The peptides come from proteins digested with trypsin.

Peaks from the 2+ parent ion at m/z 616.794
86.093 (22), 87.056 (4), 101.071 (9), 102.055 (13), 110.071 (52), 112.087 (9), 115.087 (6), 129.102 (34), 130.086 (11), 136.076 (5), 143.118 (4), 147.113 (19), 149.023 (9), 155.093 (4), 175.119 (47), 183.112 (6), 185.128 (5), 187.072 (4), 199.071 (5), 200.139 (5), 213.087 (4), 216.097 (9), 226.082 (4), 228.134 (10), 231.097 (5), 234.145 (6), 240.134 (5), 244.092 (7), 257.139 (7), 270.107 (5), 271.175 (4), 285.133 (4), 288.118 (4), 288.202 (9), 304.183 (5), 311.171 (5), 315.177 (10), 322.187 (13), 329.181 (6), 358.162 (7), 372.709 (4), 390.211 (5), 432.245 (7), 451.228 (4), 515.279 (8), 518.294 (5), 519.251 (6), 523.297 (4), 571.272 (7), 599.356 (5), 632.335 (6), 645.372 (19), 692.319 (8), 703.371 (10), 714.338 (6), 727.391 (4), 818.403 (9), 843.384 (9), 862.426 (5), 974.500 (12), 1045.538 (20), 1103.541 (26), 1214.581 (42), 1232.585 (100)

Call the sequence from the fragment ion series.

With a charge of 2+, the precursor at m/z 616.794 amounts to 1231.573 Da as a neutral molecule.

Take water plus a proton (19.018) as the start and read the y series from the C-terminus:
y1 175.119: +156.101 = R
y3 390.211: +215.092 = a gap consistent with N + T, or Q + S
y4 519.251: +129.040 = E
y5 632.335: +113.084 = L/I
y6 703.371: +71.036 = A
y7 818.403: +115.032 = D
y8 974.500: +156.097 = R
y9 1103.541: +129.041 = E
Subtracting the last y ion from MH+: 129.04 = E

b ions: N-terminus first, starting mass one proton (1.007):
b ion 714.338: +713.331 = a gap (residues unknown)
b ion 843.384: +129.046 = E
What remains between the final b ion and the whole peptide (MH+, less water)? 371.19 = a gap (residues unknown)

Putting the steps together: EERDALE{215.092}R. This is not a full sequence. Leu and Ile weigh the same, so both are written L.

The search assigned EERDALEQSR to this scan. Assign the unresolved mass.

Gap 215.092 -> QS (215.091)
Calculated mass 1231.579 Da; observed 1231.573 Da.

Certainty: 99%
Annotated peaks: 175.119 -> y1; 390.211 -> y3; 519.251 -> y4; 632.335 -> y5; 703.371 -> y6; 818.403 -> y7; 974.500 -> y8; 1103.541 -> y9; 714.338 -> b6; 843.384 -> b7; 102.055 -> a1; 231.097 -> a2; 1232.585 -> prec; 101.071 -> immonium Q; 112.087 -> immonium R-17